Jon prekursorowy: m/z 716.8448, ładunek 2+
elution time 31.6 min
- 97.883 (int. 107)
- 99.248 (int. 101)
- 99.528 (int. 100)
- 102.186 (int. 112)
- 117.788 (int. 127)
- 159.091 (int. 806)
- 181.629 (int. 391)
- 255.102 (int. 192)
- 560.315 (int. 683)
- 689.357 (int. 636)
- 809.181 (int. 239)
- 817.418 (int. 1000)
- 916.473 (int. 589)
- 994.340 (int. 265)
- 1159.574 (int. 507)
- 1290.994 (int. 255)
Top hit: WSNEVQEGIQSR, probability 90%
Chemical formula: C60H93N19O22 | Calculated mass: 1431.6743 Da | Precursor error: +0.6 ppm | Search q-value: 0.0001 | From protein: Coatomer subunit gamma (At4g34450, Q0WW26) | Protein positions: 179-190 | Organism: Arabidopsis thaliana
Explained peaks: y7 = 817.418, imm(W) = 159.091, y5 = 560.315, y6 = 689.357, y8 = 916.473, y10 = 1159.574

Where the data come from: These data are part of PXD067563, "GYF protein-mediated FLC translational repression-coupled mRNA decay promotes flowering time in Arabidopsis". In terms of species, the sample is from Arabidopsis thaliana. Experimental condition: material: seedlings; time: 1 week old; genotype: wild type; treatment: GFP-Trap pull-down; extract: GFP-Trap immunoprecipitate, on-bead digest. Digestion: trypsin. The measurements used Orbitrap Eclipse as the mass spectrometer and HCD for fragmentation.